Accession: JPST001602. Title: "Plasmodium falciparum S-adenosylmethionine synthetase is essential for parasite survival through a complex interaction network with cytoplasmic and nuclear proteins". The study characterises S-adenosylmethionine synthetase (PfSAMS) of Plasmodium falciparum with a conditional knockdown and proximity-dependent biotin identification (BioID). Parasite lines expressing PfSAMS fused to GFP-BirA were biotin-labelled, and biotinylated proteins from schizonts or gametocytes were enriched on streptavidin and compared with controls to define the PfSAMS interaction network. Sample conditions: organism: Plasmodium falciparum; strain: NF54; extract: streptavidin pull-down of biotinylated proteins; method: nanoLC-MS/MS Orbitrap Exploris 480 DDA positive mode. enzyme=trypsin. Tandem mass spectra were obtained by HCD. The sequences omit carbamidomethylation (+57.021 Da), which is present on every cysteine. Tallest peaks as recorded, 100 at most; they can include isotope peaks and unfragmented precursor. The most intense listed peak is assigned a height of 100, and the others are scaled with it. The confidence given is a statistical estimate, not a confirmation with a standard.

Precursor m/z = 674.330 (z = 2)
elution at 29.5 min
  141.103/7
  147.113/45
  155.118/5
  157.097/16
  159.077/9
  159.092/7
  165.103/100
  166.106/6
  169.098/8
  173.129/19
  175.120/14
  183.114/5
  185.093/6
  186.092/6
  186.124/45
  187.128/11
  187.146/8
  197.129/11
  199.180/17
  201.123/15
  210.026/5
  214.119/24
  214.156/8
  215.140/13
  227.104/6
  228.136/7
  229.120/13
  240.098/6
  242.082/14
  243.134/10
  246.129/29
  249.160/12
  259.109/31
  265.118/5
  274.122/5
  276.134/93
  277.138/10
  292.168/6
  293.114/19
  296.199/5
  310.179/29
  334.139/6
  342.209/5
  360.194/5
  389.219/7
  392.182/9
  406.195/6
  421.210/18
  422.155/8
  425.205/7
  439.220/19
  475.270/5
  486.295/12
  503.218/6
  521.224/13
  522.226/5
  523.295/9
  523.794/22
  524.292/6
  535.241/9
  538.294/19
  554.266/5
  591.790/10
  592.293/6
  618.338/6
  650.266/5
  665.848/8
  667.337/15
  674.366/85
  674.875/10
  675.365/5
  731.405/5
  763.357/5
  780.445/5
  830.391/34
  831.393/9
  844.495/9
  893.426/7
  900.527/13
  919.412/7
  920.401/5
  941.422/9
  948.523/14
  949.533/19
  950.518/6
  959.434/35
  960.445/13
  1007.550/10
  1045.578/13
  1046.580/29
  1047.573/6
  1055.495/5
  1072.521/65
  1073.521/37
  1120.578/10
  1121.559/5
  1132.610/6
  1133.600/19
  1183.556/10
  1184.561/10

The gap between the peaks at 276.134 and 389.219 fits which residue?
The residue matching the gap of 113.085 is leucine or isoleucine (L/I), residue mass 113.084.

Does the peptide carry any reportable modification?
No, none to report.

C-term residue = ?
The residue is lysine (K).

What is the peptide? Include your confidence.
FQIEYEVEYK
Probability: 99%

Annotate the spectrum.
147.113 [y_1], 259.109 [b_2-17], 276.134 [b_2], 277.138 [b_2 iso1], 292.168 [y_2-18], 310.179 [y_2], 389.219 [b_3], 392.182 [internal YEV], 406.195 [internal IEY], 421.210 [y_3-18], 422.155 [internal EYE], 439.220 [y_3], 521.224 [internal EYEV], 522.226 [internal EYEV iso1], 535.241 [internal IEYE], 538.294 [y_4], 591.790 [y_9-18^2], 592.293 [y_9-18^2 iso1], 667.337 [y_5], 830.391 [y_6], 831.393 [y_6 iso1], 941.422 [y_7-18], 959.434 [y_7], 960.445 [y_7 iso1], 1055.495 [y_8-17], 1072.521 [y_8], 1073.521 [y_8 iso1], 1183.556 [y_9-17], 1184.561 [y_9-17 iso1]

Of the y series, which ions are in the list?
y1, y2, y3, y4, y5, y6, y7 and y8.